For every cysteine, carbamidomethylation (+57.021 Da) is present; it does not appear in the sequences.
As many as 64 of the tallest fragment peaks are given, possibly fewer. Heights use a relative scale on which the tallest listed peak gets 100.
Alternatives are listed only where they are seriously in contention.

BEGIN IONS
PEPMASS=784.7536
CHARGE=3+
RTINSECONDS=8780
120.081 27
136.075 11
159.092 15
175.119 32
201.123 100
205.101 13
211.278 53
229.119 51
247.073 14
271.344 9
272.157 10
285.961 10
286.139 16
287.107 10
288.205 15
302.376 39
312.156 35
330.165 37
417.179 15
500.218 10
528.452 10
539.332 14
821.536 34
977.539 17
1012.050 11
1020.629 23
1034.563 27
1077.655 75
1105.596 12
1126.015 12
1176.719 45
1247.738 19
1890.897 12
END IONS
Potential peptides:
#1 DLTMDGLMDLAVGAQGHLLLLR: 90%
PTMs: none
Molecular formula: C102H174N28O31S2
Calculated monoisotopic mass: 2351.2341 Da
Precursor error: +2.1 ppm
Bond coverage: 8 of 21
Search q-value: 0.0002
Measured neutral mass: 2351.239 Da
Stretches of unproven order: D1-L2, M4-A11, A14-Q15, G16-L20
Explained peaks: 175.119 -> y1+, 288.205 -> y2+, 821.536 -> y7+, 1020.629 -> y9+, 1077.655 -> y10+, 539.332 -> y10++, 1176.719 -> y11+, 1012.050 -> y19++, 229.119 -> b2+, 330.165 -> b3+, 312.156 -> b3-H2O+, 201.123 -> a2+, 247.073 -> int(MD), 286.139 -> int(DGL), 417.179 -> int(MDGL)

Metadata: The study covers Mus musculus and Rattus norvegicus. The protease used was trypsin. The fragmentation method was HCD.